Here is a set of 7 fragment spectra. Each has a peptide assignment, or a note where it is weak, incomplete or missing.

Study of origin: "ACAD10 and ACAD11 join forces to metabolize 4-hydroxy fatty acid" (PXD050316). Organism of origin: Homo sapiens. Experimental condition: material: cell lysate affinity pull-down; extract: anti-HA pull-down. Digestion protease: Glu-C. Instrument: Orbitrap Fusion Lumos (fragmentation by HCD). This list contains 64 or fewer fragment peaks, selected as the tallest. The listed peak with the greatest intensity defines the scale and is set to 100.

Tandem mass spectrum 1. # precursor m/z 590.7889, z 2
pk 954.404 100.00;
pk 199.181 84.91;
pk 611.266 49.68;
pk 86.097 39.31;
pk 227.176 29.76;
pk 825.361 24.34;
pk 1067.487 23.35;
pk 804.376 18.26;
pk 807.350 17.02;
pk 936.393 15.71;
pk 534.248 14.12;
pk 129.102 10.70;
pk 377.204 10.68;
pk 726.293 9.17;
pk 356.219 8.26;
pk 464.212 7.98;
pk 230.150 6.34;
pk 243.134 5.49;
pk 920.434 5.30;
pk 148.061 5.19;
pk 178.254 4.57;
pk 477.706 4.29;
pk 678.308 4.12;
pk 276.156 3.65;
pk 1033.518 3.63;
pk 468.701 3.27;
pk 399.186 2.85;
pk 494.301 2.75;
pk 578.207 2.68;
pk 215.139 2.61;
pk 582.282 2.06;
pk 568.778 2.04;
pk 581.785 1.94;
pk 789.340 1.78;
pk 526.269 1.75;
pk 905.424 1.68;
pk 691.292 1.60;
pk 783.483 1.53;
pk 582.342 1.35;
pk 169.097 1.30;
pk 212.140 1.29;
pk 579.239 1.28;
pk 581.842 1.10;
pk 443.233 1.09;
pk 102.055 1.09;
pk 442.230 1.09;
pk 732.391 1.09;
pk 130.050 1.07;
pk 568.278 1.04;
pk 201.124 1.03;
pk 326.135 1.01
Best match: IIEVDPDTKE, carrying a sodium ion in place of a proton (+21.982 Da) at an undetermined site (90%)
Protein's organism: Homo sapiens
Neutral mass: 1179.563 Da
Identified fragments:
pk 954.404 100.00 = y8;
pk 199.181 84.91 = a2;
pk 611.266 49.68 = y5;
pk 86.097 39.31 = imm(L/I);
pk 227.176 29.76 = b2;
pk 825.361 24.34 = y7;
pk 1067.487 23.35 = y9;
pk 804.376 18.26 = b7;
pk 807.350 17.02 = y7-H2O;
pk 936.393 15.71 = y8-H2O;
pk 534.248 14.12 = y9(2+);
pk 129.102 10.70 = ?;
pk 377.204 10.68 = y3;
pk 726.293 9.17 = y6;
pk 356.219 8.26 = b3;
pk 464.212 7.98 = internal-PD[Cation:Na]TK;
pk 230.150 6.34 = internal-TK;
pk 243.134 5.49 = internal-IE;
pk 920.434 5.30 = ?;
pk 148.061 5.19 = y1;
pk 178.254 4.57 = ?;
pk 477.706 4.29 = y8(2+);
pk 678.308 4.12 = ?;
pk 276.156 3.65 = y2;
pk 1033.518 3.63 = b9;
pk 468.701 3.27 = y8-H2O(2+);
pk 399.186 2.85 = ?;
pk 494.301 2.75 = ?;
pk 578.207 2.68 = ?;
pk 215.139 2.61 = internal-IE-CO;
pk 582.282 2.06 = parent-NH3(2+);
pk 568.778 2.04 = ?;
pk 581.785 1.94 = parent-H2O(2+);
pk 789.340 1.78 = ?;
pk 526.269 1.75 = ?;
pk 905.424 1.68 = b8;
pk 691.292 1.60 = ?;
pk 783.483 1.53 = ?;
pk 582.342 1.35 = ?;
pk 169.097 1.30 = ?;
pk 212.140 1.29 = internal-TK-H2O;
pk 579.239 1.28 = ?;
pk 581.842 1.10 = ?;
pk 443.233 1.09 = ?;
pk 102.055 1.09 = imm(E);
pk 442.230 1.09 = ?;
pk 732.391 1.09 = ?;
pk 130.050 1.07 = y1-H2O;
pk 568.278 1.04 = ?;
pk 201.124 1.03 = ?;
pk 326.135 1.01 = ?

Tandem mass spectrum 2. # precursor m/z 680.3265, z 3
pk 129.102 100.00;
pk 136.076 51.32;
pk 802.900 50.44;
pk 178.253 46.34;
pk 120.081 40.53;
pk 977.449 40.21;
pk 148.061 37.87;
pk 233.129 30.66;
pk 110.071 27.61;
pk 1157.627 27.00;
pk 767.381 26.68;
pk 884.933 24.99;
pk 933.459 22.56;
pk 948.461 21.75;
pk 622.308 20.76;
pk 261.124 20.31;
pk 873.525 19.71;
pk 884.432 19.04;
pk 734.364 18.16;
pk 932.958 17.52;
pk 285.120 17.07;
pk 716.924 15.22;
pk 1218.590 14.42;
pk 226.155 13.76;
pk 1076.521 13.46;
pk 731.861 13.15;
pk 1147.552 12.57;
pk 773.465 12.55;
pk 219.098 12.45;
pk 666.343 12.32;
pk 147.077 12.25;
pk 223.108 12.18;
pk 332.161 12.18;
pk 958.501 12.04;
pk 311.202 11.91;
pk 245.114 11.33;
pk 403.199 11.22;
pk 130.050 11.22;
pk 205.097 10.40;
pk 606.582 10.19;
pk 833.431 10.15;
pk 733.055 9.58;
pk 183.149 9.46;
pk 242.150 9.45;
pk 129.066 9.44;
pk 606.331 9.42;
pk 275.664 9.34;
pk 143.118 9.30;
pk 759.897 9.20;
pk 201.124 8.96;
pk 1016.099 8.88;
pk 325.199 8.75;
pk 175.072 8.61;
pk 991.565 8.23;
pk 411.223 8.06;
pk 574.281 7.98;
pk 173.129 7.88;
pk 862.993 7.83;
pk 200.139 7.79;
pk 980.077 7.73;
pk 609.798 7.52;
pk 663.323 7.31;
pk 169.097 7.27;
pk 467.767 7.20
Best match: SSPYAAMLAAQDVAQRCKE (99%)
Mods: none
Precursor mass error: -1.7 ppm
Protein's organism: Homo sapiens
Neutral mass: 2037.958 Da
Identified fragments:
pk 129.102 100.00 = ?;
pk 136.076 51.32 = imm(Y);
pk 802.900 50.44 = y15(2+);
pk 178.253 46.34 = ?;
pk 120.081 40.53 = ?;
pk 977.449 40.21 = ?;
pk 148.061 37.87 = y1;
pk 233.129 30.66 = ?;
pk 110.071 27.61 = ?;
pk 1157.627 27.00 = ?;
pk 767.381 26.68 = y14(2+);
pk 884.933 24.99 = y16(2+) M+1;
pk 933.459 22.56 = y17(2+) M+1;
pk 948.461 21.75 = y8;
pk 622.308 20.76 = y17(3+);
pk 261.124 20.31 = ?;
pk 873.525 19.71 = ?;
pk 884.432 19.04 = y16(2+);
pk 734.364 18.16 = y6;
pk 932.958 17.52 = y17(2+);
pk 285.120 17.07 = ?;
pk 716.924 15.22 = ?;
pk 1218.590 14.42 = y11;
pk 226.155 13.76 = ?;
pk 1076.521 13.46 = y9;
pk 731.861 13.15 = y13(2+);
pk 1147.552 12.57 = y10;
pk 773.465 12.55 = ?;
pk 219.098 12.45 = ?;
pk 666.343 12.32 = y12(2+);
pk 147.077 12.25 = a2;
pk 223.108 12.18 = ?;
pk 332.161 12.18 = internal-PYA;
pk 958.501 12.04 = ?;
pk 311.202 11.91 = ?;
pk 245.114 11.33 = ?;
pk 403.199 11.22 = internal-PYAA;
pk 130.050 11.22 = y1-H2O;
pk 205.097 10.40 = ?;
pk 606.582 10.19 = ?;
pk 833.431 10.15 = y7;
pk 733.055 9.58 = ?;
pk 183.149 9.46 = ?;
pk 242.150 9.45 = ?;
pk 129.066 9.44 = ?;
pk 606.331 9.42 = ?;
pk 275.664 9.34 = ?;
pk 143.118 9.30 = ?;
pk 759.897 9.20 = ?;
pk 201.124 8.96 = ?;
pk 1016.099 8.88 = ?;
pk 325.199 8.75 = ?;
pk 175.072 8.61 = b2;
pk 991.565 8.23 = ?;
pk 411.223 8.06 = ?;
pk 574.281 7.98 = y10(2+);
pk 173.129 7.88 = ?;
pk 862.993 7.83 = ?;
pk 200.139 7.79 = ?;
pk 980.077 7.73 = ?;
pk 609.798 7.52 = y11(2+);
pk 663.323 7.31 = y5;
pk 169.097 7.27 = ?;
pk 467.767 7.20 = ?

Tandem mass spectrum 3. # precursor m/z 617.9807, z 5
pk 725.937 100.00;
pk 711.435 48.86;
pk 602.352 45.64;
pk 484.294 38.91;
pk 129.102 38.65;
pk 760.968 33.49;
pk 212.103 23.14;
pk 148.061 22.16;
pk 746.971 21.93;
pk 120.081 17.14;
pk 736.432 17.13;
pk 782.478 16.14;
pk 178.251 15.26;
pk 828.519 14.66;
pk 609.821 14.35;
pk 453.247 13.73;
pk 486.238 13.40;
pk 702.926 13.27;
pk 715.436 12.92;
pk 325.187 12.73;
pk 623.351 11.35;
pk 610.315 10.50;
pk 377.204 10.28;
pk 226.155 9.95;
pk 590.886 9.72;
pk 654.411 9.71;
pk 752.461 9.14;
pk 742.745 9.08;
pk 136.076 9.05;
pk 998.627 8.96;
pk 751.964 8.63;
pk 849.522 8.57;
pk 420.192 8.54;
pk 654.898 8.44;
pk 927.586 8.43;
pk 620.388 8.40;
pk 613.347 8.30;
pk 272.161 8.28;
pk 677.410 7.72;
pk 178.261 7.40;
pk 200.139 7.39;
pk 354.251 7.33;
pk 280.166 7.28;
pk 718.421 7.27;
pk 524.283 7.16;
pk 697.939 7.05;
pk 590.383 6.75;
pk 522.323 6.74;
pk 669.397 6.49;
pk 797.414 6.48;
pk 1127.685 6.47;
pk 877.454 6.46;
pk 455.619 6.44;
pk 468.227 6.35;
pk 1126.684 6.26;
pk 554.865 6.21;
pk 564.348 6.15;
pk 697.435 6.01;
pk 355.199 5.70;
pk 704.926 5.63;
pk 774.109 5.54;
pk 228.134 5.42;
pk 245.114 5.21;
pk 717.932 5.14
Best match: LNKLLGRVTIAQGGVLPNIQAVLLPKKTE with an M+2 precursor (99%)
Mods: none
Neutral mass: 3084.867 Da (M+2 peak)
Identified fragments:
pk 725.937 100.00 = y13(2+);
pk 711.435 48.86 = b14(2+);
pk 602.352 45.64 = y5;
pk 484.294 38.91 = y13(3+);
pk 129.102 38.65 = ?;
pk 760.968 33.49 = b15(2+);
pk 212.103 23.14 = internal-PN;
pk 148.061 22.16 = y1;
pk 746.971 21.93 = ?;
pk 120.081 17.14 = ?;
pk 736.432 17.13 = ?;
pk 782.478 16.14 = y14(2+);
pk 178.251 15.26 = ?;
pk 828.519 14.66 = y7;
pk 609.821 14.35 = ?;
pk 453.247 13.73 = internal-PNIQ;
pk 486.238 13.40 = ?;
pk 702.926 13.27 = b14-NH3(2+);
pk 715.436 12.92 = y6;
pk 325.187 12.73 = internal-LPN;
pk 623.351 11.35 = internal-PNIQAV;
pk 610.315 10.50 = ?;
pk 377.204 10.28 = y3;
pk 226.155 9.95 = b4-H2O(2+);
pk 590.886 9.72 = b11(2+) M+1;
pk 654.411 9.71 = b12(2+);
pk 752.461 9.14 = b15-NH3(2+);
pk 742.745 9.08 = ?;
pk 136.076 9.05 = ?;
pk 998.627 8.96 = y9;
pk 751.964 8.63 = b15-H2O(2+);
pk 849.522 8.57 = ?;
pk 420.192 8.54 = ?;
pk 654.898 8.44 = ?;
pk 927.586 8.43 = y8;
pk 620.388 8.40 = y11(2+);
pk 613.347 8.30 = ?;
pk 272.161 8.28 = ?;
pk 677.410 7.72 = y12(2+);
pk 178.261 7.40 = ?;
pk 200.139 7.39 = a2;
pk 354.251 7.33 = internal-PKK;
pk 280.166 7.28 = ?;
pk 718.421 7.27 = ?;
pk 524.283 7.16 = internal-PNIQA;
pk 697.939 7.05 = ?;
pk 590.383 6.75 = b11(2+);
pk 522.323 6.74 = ?;
pk 669.397 6.49 = ?;
pk 797.414 6.48 = ?;
pk 1127.685 6.47 = y10 M+1;
pk 877.454 6.46 = ?;
pk 455.619 6.44 = b13(3+);
pk 468.227 6.35 = ?;
pk 1126.684 6.26 = y10;
pk 554.865 6.21 = b10(2+);
pk 564.348 6.15 = ?;
pk 697.435 6.01 = ?;
pk 355.199 5.70 = ?;
pk 704.926 5.63 = ?;
pk 774.109 5.54 = ?;
pk 228.134 5.42 = b2;
pk 245.114 5.21 = ?;
pk 717.932 5.14 = ?

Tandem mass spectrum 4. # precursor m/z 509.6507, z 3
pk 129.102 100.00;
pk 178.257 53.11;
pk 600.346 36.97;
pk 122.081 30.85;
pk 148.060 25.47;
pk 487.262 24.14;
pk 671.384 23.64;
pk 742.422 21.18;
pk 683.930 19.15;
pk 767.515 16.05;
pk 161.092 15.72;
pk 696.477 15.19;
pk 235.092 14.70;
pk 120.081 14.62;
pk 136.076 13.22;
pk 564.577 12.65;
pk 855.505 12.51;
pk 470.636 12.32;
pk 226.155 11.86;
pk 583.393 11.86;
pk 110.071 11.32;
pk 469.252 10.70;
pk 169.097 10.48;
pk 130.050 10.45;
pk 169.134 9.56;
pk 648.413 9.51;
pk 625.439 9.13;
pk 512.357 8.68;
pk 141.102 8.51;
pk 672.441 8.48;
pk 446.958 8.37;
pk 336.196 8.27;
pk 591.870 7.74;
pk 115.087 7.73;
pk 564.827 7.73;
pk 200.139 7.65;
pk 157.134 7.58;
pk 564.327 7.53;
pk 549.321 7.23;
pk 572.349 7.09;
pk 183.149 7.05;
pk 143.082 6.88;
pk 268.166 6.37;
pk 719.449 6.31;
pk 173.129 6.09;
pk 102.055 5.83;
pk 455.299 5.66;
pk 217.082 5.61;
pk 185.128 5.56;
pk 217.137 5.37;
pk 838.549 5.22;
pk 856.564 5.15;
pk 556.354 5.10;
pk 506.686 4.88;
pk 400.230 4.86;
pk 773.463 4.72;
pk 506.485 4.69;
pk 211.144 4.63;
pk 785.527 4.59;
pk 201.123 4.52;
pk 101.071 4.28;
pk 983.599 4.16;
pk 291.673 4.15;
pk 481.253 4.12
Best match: RSGVSLAALKKALAAA (99%)
Mods: none
Precursor mass error: -0.1 ppm
Neutral mass: 1525.930 Da
Identified fragments:
pk 129.102 100.00 = ?;
pk 178.257 53.11 = ?;
pk 600.346 36.97 = b6;
pk 122.081 30.85 = ?;
pk 148.060 25.47 = ?;
pk 487.262 24.14 = b5;
pk 671.384 23.64 = b7;
pk 742.422 21.18 = b8;
pk 683.930 19.15 = b14(2+);
pk 767.515 16.05 = ?;
pk 161.092 15.72 = y2;
pk 696.477 15.19 = ?;
pk 235.092 14.70 = ?;
pk 120.081 14.62 = ?;
pk 136.076 13.22 = ?;
pk 564.577 12.65 = ?;
pk 855.505 12.51 = b9;
pk 470.636 12.32 = ?;
pk 226.155 11.86 = ?;
pk 583.393 11.86 = ?;
pk 110.071 11.32 = ?;
pk 469.252 10.70 = b5-H2O;
pk 169.097 10.48 = ?;
pk 130.050 10.45 = ?;
pk 169.134 9.56 = ?;
pk 648.413 9.51 = b13(2+);
pk 625.439 9.13 = ?;
pk 512.357 8.68 = ?;
pk 141.102 8.51 = ?;
pk 672.441 8.48 = y7;
pk 446.958 8.37 = ?;
pk 336.196 8.27 = b7(2+);
pk 591.870 7.74 = b12(2+);
pk 115.087 7.73 = ?;
pk 564.827 7.73 = ?;
pk 200.139 7.65 = ?;
pk 157.134 7.58 = ?;
pk 564.327 7.53 = ?;
pk 549.321 7.23 = ?;
pk 572.349 7.09 = a6;
pk 183.149 7.05 = ?;
pk 143.082 6.88 = y2-H2O;
pk 268.166 6.37 = ?;
pk 719.449 6.31 = b15(2+);
pk 173.129 6.09 = ?;
pk 102.055 5.83 = ?;
pk 455.299 5.66 = ?;
pk 217.082 5.61 = ?;
pk 185.128 5.56 = ?;
pk 217.137 5.37 = ?;
pk 838.549 5.22 = ?;
pk 856.564 5.15 = y9;
pk 556.354 5.10 = b11(2+);
pk 506.686 4.88 = ?;
pk 400.230 4.86 = b4;
pk 773.463 4.72 = ?;
pk 506.485 4.69 = ?;
pk 211.144 4.63 = ?;
pk 785.527 4.59 = y8;
pk 201.123 4.52 = ?;
pk 101.071 4.28 = ?;
pk 983.599 4.16 = b10;
pk 291.673 4.15 = b6-H2O(2+);
pk 481.253 4.12 = ?

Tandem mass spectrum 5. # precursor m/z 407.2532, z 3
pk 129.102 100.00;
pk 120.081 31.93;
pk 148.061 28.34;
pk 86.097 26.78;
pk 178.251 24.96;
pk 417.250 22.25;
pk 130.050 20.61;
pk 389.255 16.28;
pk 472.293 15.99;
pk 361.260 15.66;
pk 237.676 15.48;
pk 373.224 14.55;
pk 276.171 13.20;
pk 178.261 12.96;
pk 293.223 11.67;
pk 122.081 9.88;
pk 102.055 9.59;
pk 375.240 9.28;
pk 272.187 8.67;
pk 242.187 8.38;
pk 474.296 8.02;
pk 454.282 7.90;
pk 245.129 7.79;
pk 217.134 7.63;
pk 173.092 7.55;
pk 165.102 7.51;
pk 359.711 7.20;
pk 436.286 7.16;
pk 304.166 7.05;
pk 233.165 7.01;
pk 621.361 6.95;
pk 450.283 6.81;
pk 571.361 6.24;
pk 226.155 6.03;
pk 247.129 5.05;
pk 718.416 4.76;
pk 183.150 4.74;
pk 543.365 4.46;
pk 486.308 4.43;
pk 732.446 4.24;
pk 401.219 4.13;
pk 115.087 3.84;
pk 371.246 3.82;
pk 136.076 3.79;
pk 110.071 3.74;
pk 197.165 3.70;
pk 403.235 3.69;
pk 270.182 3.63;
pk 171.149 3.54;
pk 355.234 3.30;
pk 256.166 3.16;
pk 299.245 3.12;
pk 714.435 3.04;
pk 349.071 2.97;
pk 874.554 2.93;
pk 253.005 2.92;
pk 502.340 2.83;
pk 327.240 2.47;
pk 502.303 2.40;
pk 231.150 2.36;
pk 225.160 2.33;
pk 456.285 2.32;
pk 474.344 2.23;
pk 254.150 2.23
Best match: IKFLPFKVVE (99%)
Mods: none
Precursor mass error: +0.1 ppm
Protein's organism: Homo sapiens
Neutral mass: 1218.738 Da
Identified fragments:
pk 129.102 100.00 = ?;
pk 120.081 31.93 = imm(F);
pk 148.061 28.34 = y1;
pk 86.097 26.78 = imm(L/I);
pk 178.251 24.96 = ?;
pk 417.250 22.25 = ?;
pk 130.050 20.61 = y1-H2O;
pk 389.255 16.28 = b3;
pk 472.293 15.99 = internal-PFKV;
pk 361.260 15.66 = a3;
pk 237.676 15.48 = ?;
pk 373.224 14.55 = internal-PFK;
pk 276.171 13.20 = ?;
pk 178.261 12.96 = ?;
pk 293.223 11.67 = ?;
pk 122.081 9.88 = ?;
pk 102.055 9.59 = imm(E);
pk 375.240 9.28 = internal-FKV;
pk 272.187 8.67 = ?;
pk 242.187 8.38 = b2;
pk 474.296 8.02 = y4;
pk 454.282 7.90 = ?;
pk 245.129 7.79 = ?;
pk 217.134 7.63 = ?;
pk 173.092 7.55 = ?;
pk 165.102 7.51 = ?;
pk 359.711 7.20 = y6(2+);
pk 436.286 7.16 = ?;
pk 304.166 7.05 = ?;
pk 233.165 7.01 = ?;
pk 621.361 6.95 = y5;
pk 450.283 6.81 = ?;
pk 571.361 6.24 = internal-PFKVV;
pk 226.155 6.03 = ?;
pk 247.129 5.05 = y2;
pk 718.416 4.76 = y6;
pk 183.150 4.74 = ?;
pk 543.365 4.46 = ?;
pk 486.308 4.43 = internal-KFLP;
pk 732.446 4.24 = ?;
pk 401.219 4.13 = ?;
pk 115.087 3.84 = ?;
pk 371.246 3.82 = b3-H2O;
pk 136.076 3.79 = ?;
pk 110.071 3.74 = ?;
pk 197.165 3.70 = ?;
pk 403.235 3.69 = ?;
pk 270.182 3.63 = ?;
pk 171.149 3.54 = ?;
pk 355.234 3.30 = ?;
pk 256.166 3.16 = ?;
pk 299.245 3.12 = ?;
pk 714.435 3.04 = ?;
pk 349.071 2.97 = ?;
pk 874.554 2.93 = b7;
pk 253.005 2.92 = ?;
pk 502.340 2.83 = b4;
pk 327.240 2.47 = internal-KVV;
pk 502.303 2.40 = ?;
pk 231.150 2.36 = ?;
pk 225.160 2.33 = b2-NH3;
pk 456.285 2.32 = y4-H2O;
pk 474.344 2.23 = a4;
pk 254.150 2.23 = ?

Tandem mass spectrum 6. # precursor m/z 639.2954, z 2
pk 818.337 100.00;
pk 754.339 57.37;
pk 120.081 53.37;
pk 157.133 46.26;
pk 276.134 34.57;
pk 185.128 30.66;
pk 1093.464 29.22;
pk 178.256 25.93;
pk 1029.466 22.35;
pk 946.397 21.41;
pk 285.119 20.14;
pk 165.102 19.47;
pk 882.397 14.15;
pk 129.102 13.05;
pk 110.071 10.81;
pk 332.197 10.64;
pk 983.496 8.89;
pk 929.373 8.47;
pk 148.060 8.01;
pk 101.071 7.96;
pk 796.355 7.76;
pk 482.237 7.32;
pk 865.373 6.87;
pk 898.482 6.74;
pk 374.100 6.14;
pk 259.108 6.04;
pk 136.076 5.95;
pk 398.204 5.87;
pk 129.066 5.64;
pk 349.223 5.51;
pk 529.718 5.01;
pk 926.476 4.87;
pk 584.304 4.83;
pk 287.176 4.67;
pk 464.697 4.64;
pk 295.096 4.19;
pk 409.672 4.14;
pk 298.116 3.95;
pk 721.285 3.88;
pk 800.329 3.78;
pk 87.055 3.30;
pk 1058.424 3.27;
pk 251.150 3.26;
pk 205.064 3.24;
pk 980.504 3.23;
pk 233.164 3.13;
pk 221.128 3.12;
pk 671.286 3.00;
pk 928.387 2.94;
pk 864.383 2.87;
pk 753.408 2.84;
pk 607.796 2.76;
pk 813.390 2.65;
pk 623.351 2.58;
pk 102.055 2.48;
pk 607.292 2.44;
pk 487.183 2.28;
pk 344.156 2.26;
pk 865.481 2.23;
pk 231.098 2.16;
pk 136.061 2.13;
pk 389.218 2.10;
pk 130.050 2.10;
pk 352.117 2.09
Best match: unassigned
Neutral mass: 1276.576 Da

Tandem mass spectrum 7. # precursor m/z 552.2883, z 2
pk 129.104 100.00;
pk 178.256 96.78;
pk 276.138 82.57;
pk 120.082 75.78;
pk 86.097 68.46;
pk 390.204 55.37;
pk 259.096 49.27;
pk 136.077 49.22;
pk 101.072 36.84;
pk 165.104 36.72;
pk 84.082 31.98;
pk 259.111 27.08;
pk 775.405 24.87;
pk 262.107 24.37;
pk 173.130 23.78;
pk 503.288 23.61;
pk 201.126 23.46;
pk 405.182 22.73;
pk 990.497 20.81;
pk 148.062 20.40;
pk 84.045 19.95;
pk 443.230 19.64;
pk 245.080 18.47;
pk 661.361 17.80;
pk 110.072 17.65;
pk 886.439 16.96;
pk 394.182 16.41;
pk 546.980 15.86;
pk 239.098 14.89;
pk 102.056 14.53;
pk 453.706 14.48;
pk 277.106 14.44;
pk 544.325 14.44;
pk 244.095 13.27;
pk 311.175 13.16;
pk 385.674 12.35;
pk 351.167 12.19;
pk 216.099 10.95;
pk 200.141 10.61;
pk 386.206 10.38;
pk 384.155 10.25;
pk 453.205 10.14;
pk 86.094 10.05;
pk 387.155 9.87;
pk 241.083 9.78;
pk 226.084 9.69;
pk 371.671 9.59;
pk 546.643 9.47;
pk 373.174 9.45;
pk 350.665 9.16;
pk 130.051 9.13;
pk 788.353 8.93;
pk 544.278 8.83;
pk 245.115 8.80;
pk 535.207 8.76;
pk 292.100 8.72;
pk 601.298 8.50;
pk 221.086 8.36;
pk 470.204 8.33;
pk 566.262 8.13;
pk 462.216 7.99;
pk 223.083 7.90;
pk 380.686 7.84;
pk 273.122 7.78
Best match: LSQNSAIKQD (99%)
Mods: none
Precursor mass error: +0.2 ppm
Protein's organism: Homo sapiens
Neutral mass: 1102.562 Da
Identified fragments:
pk 129.104 100.00 = ?;
pk 178.256 96.78 = ?;
pk 276.138 82.57 = ?;
pk 120.082 75.78 = ?;
pk 86.097 68.46 = imm(L/I);
pk 390.204 55.37 = y3;
pk 259.096 49.27 = ?;
pk 136.077 49.22 = ?;
pk 101.072 36.84 = imm(Q);
pk 165.104 36.72 = ?;
pk 84.082 31.98 = imm(K-NH3);
pk 259.111 27.08 = ?;
pk 775.405 24.87 = y7;
pk 262.107 24.37 = y2;
pk 173.130 23.78 = a2;
pk 503.288 23.61 = y4;
pk 201.126 23.46 = b2;
pk 405.182 22.73 = ?;
pk 990.497 20.81 = y9;
pk 148.062 20.40 = ?;
pk 84.045 19.95 = imm(Q-NH3);
pk 443.230 19.64 = b4;
pk 245.080 18.47 = y2-NH3;
pk 661.361 17.80 = y6;
pk 110.072 17.65 = ?;
pk 886.439 16.96 = y8-NH3;
pk 394.182 16.41 = ?;
pk 546.980 15.86 = ?;
pk 239.098 14.89 = ?;
pk 102.056 14.53 = ?;
pk 453.706 14.48 = ?;
pk 277.106 14.44 = ?;
pk 544.325 14.44 = ?;
pk 244.095 13.27 = y2-H2O;
pk 311.175 13.16 = b3-H2O;
pk 385.674 12.35 = ?;
pk 351.167 12.19 = ?;
pk 216.099 10.95 = ?;
pk 200.141 10.61 = ?;
pk 386.206 10.38 = internal-NSAI;
pk 384.155 10.25 = ?;
pk 453.205 10.14 = ?;
pk 86.094 10.05 = ?;
pk 387.155 9.87 = ?;
pk 241.083 9.78 = ?;
pk 226.084 9.69 = ?;
pk 371.671 9.59 = ?;
pk 546.643 9.47 = ?;
pk 373.174 9.45 = y3-NH3;
pk 350.665 9.16 = ?;
pk 130.051 9.13 = ?;
pk 788.353 8.93 = ?;
pk 544.278 8.83 = ?;
pk 245.115 8.80 = ?;
pk 535.207 8.76 = ?;
pk 292.100 8.72 = ?;
pk 601.298 8.50 = b6;
pk 221.086 8.36 = ?;
pk 470.204 8.33 = ?;
pk 566.262 8.13 = ?;
pk 462.216 7.99 = ?;
pk 223.083 7.90 = ?;
pk 380.686 7.84 = ?;
pk 273.122 7.78 = internal-NSA